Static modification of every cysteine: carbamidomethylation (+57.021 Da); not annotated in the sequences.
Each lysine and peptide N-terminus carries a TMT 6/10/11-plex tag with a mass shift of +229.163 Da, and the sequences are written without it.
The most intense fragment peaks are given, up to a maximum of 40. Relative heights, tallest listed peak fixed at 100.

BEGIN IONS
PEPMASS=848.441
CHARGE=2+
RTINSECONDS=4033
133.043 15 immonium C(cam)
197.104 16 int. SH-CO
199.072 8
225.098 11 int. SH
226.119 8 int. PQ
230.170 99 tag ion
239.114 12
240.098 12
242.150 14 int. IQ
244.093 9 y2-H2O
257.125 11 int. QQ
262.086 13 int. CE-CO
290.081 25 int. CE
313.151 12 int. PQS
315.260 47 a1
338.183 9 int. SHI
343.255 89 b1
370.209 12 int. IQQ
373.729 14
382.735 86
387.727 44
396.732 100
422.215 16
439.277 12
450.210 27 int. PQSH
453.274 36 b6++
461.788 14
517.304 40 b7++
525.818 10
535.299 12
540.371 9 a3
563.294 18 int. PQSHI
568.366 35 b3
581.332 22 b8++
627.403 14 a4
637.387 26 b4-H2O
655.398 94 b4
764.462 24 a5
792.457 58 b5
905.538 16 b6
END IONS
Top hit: IPQSHIQQICEN
Confidence in the match: confident
Other candidates: none in contention
Monoisotopic mass: 1694.8613 Da
Matched intensity: 70%
Bonds covered: 7 of 11
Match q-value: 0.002
Source protein: Glutathione S-transferase LANCL1 (Lancl1, O89112)
Residues: 174-185
Protein's organism: Mus musculus
Measured neutral mass: 1694.867 Da
Cleavage: one end was not made by the enzyme

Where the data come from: Taxonomy: Mus musculus. Sample details: material: spinal cord, Triton X-100 insoluble fraction; extract: 0.5% Triton X-100 insoluble fraction. Protein cleavage by trypsin. Note that the instrument was Orbitrap Fusion Lumos.